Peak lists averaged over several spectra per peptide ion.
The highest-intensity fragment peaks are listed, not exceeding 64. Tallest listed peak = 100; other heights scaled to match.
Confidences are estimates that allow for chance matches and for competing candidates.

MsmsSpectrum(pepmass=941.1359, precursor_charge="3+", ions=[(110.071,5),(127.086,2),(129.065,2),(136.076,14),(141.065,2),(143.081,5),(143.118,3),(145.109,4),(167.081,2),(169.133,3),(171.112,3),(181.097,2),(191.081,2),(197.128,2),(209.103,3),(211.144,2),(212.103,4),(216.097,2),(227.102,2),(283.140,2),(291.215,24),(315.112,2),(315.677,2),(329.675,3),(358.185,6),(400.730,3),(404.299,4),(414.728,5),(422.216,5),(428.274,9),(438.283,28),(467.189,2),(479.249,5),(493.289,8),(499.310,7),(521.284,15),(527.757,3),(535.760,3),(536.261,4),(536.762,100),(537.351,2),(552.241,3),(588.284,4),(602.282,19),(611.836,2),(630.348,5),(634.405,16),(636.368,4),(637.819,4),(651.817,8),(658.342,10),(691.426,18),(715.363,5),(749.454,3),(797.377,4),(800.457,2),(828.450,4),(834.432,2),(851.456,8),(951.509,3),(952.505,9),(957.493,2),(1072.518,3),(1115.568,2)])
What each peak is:
- y1 +K(+144.10), 291.215
- y2 +F, 438.283
- y3 +V, 537.351
- y4 +P, 634.405
- y5 +G, 691.426
- y6 +C(+57.02), 851.456
- y7 +T, 952.505
- y8 +Y, 1115.568
- b2 +(+144.10)-YN, 422.216
- b3 +V, 521.284
- b4 +H, 658.342
- b4++, 329.675
- b5 +G, 715.363
- b5++, 358.185
- b6 +I, 828.450
- b6++, 414.728
- b7 +E, 957.493
- b7++, 479.249
- b8 +D, 1072.518
- b8++, 536.762
- b9++ +M, 602.282
- b10++ +V, 651.817
- b12++ +YQ, 797.377
- y6-NH3, 834.432
- b8-H2O++, 527.757
- a3, 493.289
- a4, 630.348
- a6, 800.457
- int(GI-CO), 143.118
- int(PV-CO), 169.133
- int(GI), 171.112
- int(PV), 197.128
- int(C(+57.02)GP), 315.112
- imm H, 110.071
- imm Y, 136.076
- tag ion, 145.109
Hits:
* (+144.10)-YNVHGIEDMVYQLYTC(+57.02)GPVFK(+144.10) (very strong)
Modifications: an iTRAQ 4-plex tag on the N-terminus, carbamidomethylation on C16 and an iTRAQ 4-plex tag on K21
Chemical formula: C124[13C]6H193N29[15N]2O35S2
Calculated monoisotopic mass: 2820.3859 Da
Bond coverage: 18 of 20

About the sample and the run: The sample was sourced from Plasmodium falciparum. These are HCD spectra.